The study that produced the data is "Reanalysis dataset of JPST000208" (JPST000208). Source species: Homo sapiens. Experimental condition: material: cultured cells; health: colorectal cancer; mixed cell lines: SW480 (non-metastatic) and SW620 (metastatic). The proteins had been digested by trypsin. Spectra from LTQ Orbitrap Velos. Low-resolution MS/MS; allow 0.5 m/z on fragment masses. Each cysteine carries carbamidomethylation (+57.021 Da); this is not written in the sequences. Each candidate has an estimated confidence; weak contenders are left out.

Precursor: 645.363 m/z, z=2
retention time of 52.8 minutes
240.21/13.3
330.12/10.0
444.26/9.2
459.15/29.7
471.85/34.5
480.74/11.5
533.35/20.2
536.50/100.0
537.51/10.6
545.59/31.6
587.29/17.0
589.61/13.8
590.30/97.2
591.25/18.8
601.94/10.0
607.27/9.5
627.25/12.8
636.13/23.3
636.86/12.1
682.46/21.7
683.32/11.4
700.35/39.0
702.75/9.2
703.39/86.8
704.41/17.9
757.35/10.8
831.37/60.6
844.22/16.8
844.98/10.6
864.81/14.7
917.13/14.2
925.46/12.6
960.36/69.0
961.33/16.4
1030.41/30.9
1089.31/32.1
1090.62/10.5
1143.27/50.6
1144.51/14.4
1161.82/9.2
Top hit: SLEEKIGCLLK (confidence 99%)
Modifications: only the fixed ones | Molecular formula: C56H100N14O18S | Theoretical neutral mass: 1288.7061 Da | Share of listed intensity explained: 65% | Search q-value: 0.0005 | Protein: Lupus La protein (SSB, P05455) | Location: 225-235 | Organism: Homo sapiens | Neutral mass: 1288.711 Da
Identified fragments: y5 (590.30), y6 (703.39), y8 (960.36), y7 (831.37), b6 (700.35), y8-H2O^2+ (471.85), y9 (1089.31), y9^2+ (545.59), b9 (1030.41), b4 (459.15), prec-H2O^2+ (636.13), y4 (533.35), y5 13C (591.25), y6 13C (704.41), b5 (587.29), y8 13C (961.33), b8 (917.13), y8^2+ (480.74), b7 (757.35), b3 (330.12), y10^2+ (601.94)